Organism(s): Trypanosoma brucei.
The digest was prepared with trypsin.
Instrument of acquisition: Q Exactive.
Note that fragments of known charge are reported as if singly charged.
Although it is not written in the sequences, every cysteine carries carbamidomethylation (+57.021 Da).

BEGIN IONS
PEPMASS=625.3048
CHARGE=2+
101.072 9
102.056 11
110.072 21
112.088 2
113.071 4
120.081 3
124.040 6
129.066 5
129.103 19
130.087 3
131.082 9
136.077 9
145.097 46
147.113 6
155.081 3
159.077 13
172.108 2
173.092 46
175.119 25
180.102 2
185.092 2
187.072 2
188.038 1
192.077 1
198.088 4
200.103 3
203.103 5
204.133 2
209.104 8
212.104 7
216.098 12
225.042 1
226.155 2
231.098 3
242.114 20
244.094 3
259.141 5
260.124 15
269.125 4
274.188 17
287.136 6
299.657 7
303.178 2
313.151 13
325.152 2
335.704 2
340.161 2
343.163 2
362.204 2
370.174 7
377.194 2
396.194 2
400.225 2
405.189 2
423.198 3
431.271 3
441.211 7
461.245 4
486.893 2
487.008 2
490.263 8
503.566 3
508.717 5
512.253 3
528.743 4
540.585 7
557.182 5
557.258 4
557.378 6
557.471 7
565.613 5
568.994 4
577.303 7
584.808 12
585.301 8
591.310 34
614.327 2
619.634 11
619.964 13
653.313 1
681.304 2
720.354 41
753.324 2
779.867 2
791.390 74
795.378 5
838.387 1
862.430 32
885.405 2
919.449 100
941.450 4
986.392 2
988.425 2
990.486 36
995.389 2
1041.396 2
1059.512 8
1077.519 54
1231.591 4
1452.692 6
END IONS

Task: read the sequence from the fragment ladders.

With m/z 625.3048 and charge 2+, the precursor has a neutral mass of 1248.595 Da.

y series read C-terminus first; origin at water plus a proton (19.018):
y1 175.119: +156.101 = R
y2 274.188: +99.069 = V
y4 490.263: +216.075 = possibly D + T, or E + S
y5 591.310: +101.047 = T
y6 720.354: +129.044 = E
y7 791.390: +71.036 = A
y8 862.430: +71.040 = A
y9 919.449: +57.019 = G
y10 990.486: +71.037 = A
y11 1077.519: +87.033 = S
Step from the final y ion to the whole peptide (MH+): 172.08 = possibly A + T

The b ions, taken from the N-terminus, build up from a proton (1.007):
b2 173.092: +172.085 = possibly A + T
b3 260.124: +87.032 = S

Reading, N- to C-terminus: (172.085 Da)SAGAAET(216.075 Da)VR (unresolved stretches are given as masses).

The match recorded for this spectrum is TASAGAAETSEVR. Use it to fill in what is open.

172.085: TA, 172.085 by calculation
216.075: SE, 216.075 by calculation
Calculated mass 1248.595 Da; observed 1248.595 Da.

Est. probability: 0.99
Interpreted peaks: {"919.449": "y9", "791.390": "y7", "1077.519": "y11", "145.097": "a2", "173.092": "b2", "720.354": "y6", "990.486": "y10", "591.310": "y5", "862.430": "y8", "175.119": "y1", "242.114": "b3-H2O", "274.188": "y2", "260.124": "b3", "313.151": "b4-H2O", "159.077": "internal AS", "216.098": "internal SAG", "102.056": "Imm-E", "131.082": "internal AS-CO", "101.072": "internal AG-CO", "1059.512": "y11-H2O", "490.263": "y4", "370.174": "b5-H2O", "441.211": "b6-H2O", "287.136": "internal ASAG", "203.103": "internal ET-CO", "129.066": "internal AG", "198.088": "internal SAG-H2O", "200.103": "internal AGA", "231.098": "internal ET", "155.081": "b2-H2O", "112.088": "Imm-R-NH3"}